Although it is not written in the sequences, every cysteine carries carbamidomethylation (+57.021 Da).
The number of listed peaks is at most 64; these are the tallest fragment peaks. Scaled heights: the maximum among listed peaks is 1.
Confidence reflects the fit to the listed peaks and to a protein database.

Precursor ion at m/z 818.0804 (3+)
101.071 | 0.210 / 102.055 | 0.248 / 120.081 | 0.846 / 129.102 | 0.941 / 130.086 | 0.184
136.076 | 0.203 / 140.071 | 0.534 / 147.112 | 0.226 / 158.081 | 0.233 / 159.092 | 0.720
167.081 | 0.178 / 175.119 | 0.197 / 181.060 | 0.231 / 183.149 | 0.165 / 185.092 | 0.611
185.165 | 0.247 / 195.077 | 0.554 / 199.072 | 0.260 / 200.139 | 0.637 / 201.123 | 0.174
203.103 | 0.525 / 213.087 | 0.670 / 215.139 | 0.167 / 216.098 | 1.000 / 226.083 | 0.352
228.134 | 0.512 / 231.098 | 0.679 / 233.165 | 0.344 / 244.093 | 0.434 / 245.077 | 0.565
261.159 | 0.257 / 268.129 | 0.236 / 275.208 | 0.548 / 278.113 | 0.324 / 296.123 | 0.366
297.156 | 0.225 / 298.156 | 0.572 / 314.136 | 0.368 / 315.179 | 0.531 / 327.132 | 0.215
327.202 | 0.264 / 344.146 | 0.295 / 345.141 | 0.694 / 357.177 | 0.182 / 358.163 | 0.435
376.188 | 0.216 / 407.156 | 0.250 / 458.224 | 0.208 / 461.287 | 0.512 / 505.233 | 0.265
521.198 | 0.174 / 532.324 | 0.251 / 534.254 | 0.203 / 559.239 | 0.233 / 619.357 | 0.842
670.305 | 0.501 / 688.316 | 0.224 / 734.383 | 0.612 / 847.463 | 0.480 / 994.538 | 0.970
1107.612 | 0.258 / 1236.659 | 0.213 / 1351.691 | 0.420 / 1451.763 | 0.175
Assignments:
internal SQ 216.098
y8 994.538
y1-H2O 129.102
imm. F 120.081
y5 619.357
imm. W 159.092
internal TEN 345.141
b2 231.098
b2-H2O 213.087
internal NL-CO 200.139
y6 734.383
internal DE 245.077
y2 275.208
internal WK 315.179
a2 203.103
internal NL 228.134
y3 461.287
b6-H2O 670.305
y7 847.463
internal DEI 358.163
internal EN 244.093
y11 1351.691
b3-H2O 314.136
internal EN-H2O 226.083
internal IF-CO 233.165
internal VDE 344.146
internal DEIF 505.233
internal NLV 327.202
y9 1107.612
internal IF 261.159
y4 532.324
a1 102.055
y1 147.112
b6 688.316
internal FID 376.188
internal TEN-H2O 327.132
y10 1236.659
imm. Q 101.071
internal TENL 458.224
y1-NH3 130.086
internal ENL 357.177
Rank 1: ETTENLVSQVDEIFIDSAWKK
Confidence in the match: 0.99
Calculated monoisotopic mass: 2451.2169 Da
Error: +1.0 ppm
Cleavages seen: 13 of 20
Residues whose order the peaks leave open: E1-T2, T3-L6, V7-V10

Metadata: Sample details: run type: standard. Fragmentation: HCD. These are synthetic peptides, not a digest.